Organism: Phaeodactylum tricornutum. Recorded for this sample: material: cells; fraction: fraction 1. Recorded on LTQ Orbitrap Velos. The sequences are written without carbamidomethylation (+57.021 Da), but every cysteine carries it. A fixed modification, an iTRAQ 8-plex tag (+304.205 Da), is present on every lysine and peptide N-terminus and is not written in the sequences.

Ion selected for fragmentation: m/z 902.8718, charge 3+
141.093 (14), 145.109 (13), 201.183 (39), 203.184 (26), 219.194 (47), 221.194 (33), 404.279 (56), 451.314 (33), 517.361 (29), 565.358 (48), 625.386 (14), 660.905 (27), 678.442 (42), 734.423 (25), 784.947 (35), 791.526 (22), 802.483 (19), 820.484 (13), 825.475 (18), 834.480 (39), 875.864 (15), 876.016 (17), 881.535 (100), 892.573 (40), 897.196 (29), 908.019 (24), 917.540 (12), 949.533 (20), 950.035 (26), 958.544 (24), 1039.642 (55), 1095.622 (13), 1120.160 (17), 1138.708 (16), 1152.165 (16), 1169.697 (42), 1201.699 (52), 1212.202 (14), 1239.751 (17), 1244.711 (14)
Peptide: VIGKNEAM[Oxidation]TVFTLLNK
Match confidence: 0.99
Theoretical neutral mass: 2705.5918 Da | Precursor error: +0.7 ppm
Identified fragments: b1 (404.279), y1 (451.314), b2 (517.361), y2 (565.358), b6 2+ (625.386), b7 2+ (660.905), y3 (678.442), b8 2+ (734.423), b9 2+ (784.947), y4 (791.526), b10-H2O 2+ (825.475), b10 2+ (834.480), precursor-CH4SO 3+ (881.535), y5 (892.573), precursor-NH3 3+ (897.196), b11 2+ (908.019), b12-H2O 2+ (949.533), b12-H2O 2+ M+1 (950.035), b12 2+ (958.544), y6 (1039.642), y14 2+ (1095.622), y15-CH4SO 2+ (1120.160), y7 (1138.708), y15 2+ (1152.165), y8 (1239.751)